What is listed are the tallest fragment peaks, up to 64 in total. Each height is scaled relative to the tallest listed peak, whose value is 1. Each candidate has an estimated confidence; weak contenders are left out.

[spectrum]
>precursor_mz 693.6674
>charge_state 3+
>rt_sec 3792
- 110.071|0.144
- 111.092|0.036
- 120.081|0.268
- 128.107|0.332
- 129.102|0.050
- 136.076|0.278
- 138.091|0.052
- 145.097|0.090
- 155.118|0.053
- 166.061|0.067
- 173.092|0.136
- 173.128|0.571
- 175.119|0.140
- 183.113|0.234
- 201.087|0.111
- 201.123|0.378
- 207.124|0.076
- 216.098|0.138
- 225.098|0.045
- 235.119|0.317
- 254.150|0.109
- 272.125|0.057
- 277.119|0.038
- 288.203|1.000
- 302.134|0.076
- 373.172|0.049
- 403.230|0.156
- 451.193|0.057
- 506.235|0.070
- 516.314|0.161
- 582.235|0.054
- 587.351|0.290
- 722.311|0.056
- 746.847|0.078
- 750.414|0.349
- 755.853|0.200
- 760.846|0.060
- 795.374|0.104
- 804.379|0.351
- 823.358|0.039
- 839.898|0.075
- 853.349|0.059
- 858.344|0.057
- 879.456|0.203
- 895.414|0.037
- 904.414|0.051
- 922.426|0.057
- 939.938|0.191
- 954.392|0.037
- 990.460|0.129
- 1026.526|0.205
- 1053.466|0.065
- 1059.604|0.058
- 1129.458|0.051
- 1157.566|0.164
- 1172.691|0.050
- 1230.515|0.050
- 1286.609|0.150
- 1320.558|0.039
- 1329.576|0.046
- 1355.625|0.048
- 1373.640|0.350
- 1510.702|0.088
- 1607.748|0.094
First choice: VTAEAPHSEMFEYAIDLR (high)
Modified residues: none
Elemental formula: C92H139N23O30S
Monoisotopic mass: 2077.9779 Da
Error: +1.2 ppm
Intensity explained: 85%
Backbone bonds with an ion: 17 of 17
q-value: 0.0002
Neutral mass: 2077.980 Da
Explained peaks: immonium H (110.071), immonium F (120.081), immonium Y (136.076), int. TA-CO (145.097), int. TA (173.092), a2+ (173.128), y1+ (175.119), b2-H2O+ (183.113), int. AE (201.087), b2+ (201.123), int. PH-CO (207.124), int. HS (225.098), int. PH (235.119), b3-H2O+ (254.150), int. AEA (272.125), int. FE (277.119), y2+ (288.203), int. TAE (302.134), int. TAEA (373.172), y3+ (403.230), int. PHSE (451.193), y4+ (516.314), int. PHSEM (582.235), y5+ (587.351), y12-H2O++ (746.847), y6+ (750.414), y12++ (755.853), y13-H2O++ (795.374), y13++ (804.379), y14++ (839.898), y7+ (879.456), y15-H2O++ (895.414), y15++ (904.414), b9+ (922.426), y16++ (939.938), y17++ (990.460), y8+ (1026.526), b10+ (1053.466), y9+ (1157.566), y10+ (1286.609), b12+ (1329.576), y11-H2O+ (1355.625), y11+ (1373.640), y12+ (1510.702), y13+ (1607.748)

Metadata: Protein digestion was performed with trypsin. Spectra were recorded on Orbitrap Exploris 480 using HCD fragmentation.